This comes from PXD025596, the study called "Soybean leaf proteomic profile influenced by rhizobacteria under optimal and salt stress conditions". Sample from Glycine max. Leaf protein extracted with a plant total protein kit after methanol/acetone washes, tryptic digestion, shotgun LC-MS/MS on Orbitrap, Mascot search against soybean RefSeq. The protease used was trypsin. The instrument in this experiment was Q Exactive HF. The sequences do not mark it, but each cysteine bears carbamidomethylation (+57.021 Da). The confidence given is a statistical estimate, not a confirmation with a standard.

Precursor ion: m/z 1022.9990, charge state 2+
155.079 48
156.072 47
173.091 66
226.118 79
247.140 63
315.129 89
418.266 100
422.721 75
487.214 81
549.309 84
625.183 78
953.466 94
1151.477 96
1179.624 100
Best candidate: ATGQEYSELLQEFMTAVK
Chance of being right: 90%
Molecular formula: C90H141N21O31S; Monoisotopic mass: 2043.9823 Da; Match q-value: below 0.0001; Source protein: Malic enzyme (LOC100784112, I1MM08); Taxon: Glycine max; Neutral mass: 2043.983 Da; Order taken from the database: A1-T2, G3-E5, Y6-E8, Q11-F13, T15-K18
Peak assignments:
155.079  b2-H2O
173.091  b2
315.129  int(GQE)
418.266  y4
487.214  b5
549.309  y5
953.466  y8
1179.624  y10